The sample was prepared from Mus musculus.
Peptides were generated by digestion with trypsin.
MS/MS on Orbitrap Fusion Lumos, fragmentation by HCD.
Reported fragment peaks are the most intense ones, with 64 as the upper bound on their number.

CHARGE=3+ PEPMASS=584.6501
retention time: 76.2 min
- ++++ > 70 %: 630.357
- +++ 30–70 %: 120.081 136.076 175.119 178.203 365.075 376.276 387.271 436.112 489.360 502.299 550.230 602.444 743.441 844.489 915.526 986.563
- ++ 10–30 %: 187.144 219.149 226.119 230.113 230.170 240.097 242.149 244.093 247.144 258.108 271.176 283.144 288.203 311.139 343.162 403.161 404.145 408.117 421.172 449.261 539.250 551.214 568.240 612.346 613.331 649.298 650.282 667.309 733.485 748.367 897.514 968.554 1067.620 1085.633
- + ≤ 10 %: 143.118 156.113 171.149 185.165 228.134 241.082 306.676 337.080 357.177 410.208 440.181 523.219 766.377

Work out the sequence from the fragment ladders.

With m/z 584.6501 and charge 3+, the precursor has a neutral mass of 1750.928 Da.

The y ladder begins at 19.018 (water plus a proton) and is read from the C-terminus:
y1 175.119: +156.101 = R
y2 288.203: +113.084 = L/I
y3 387.271: +99.068 = V
y4 502.299: +115.028 = D
y5 630.357: +128.058 = Q
y6 743.441: +113.084 = L/I
y7 844.489: +101.048 = T
y8 915.526: +71.037 = A
y9 986.563: +71.037 = A
y10 1085.633: +99.070 = V
Gap between the last y ion and the whole peptide (MH+): 666.30 = a stretch that the mass alone does not identify

b series, read from the N-terminus, starting from a proton (1.007):
b2 258.108: +257.101 = a gap, perhaps A + W, or C(+57.02) + P, or E + Q
b3 421.172: +163.064 = Y
b4 568.240: +147.068 = F
b5 667.309: +99.069 = V
b6 766.377: +99.068 = V

That gives [257.101]YFVVAATLQDVLR; these steps do not settle the rest. Read L as L or I.

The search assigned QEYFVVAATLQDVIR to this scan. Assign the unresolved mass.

QE accounts for the 257.101 gap (calc. 257.101).
Whole peptide: calculated 1750.925 Da, measured 1750.928.

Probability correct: 99%
Assignments: 120.081 -> imm(F) | 136.076 -> imm(Y) | 175.119 -> y(1) | 219.149 -> int(FV-CO) | 230.113 -> a(2) | 240.097 -> b(2)-H2O | 241.082 -> b(2)-NH3 | 242.149 -> int(LQ) | 244.093 -> int(QD) | 247.144 -> int(FV) | 258.108 -> b(2) | 271.176 -> y(2)-NH3 | 283.144 -> int(YF-CO) | 288.203 -> y(2) | 306.676 -> y(5)-H2O++ | 311.139 -> int(YF) | 343.162 -> int(QDV) | 357.177 -> int(LQD) | 387.271 -> y(3) | 403.161 -> b(3)-H2O | 404.145 -> b(3)-NH3 | 410.208 -> int(YFV) | 421.172 -> b(3) | 440.181 -> int(EYF) | 449.261 -> y(8)-H2O++ | 502.299 -> y(4) | 539.250 -> int(EYFV) | 550.230 -> b(4)-H2O | 551.214 -> b(4)-NH3 | 568.240 -> b(4) | 612.346 -> y(5)-H2O | 613.331 -> y(5)-NH3 | 630.357 -> y(5) | 649.298 -> b(5)-H2O | 650.282 -> b(5)-NH3 | 667.309 -> b(5) | 743.441 -> y(6) | 748.367 -> b(6)-H2O | 766.377 -> b(6) | 844.489 -> y(7) | 897.514 -> y(8)-H2O | 915.526 -> y(8) | 968.554 -> y(9)-H2O | 986.563 -> y(9) | 1067.620 -> y(10)-H2O | 1085.633 -> y(10)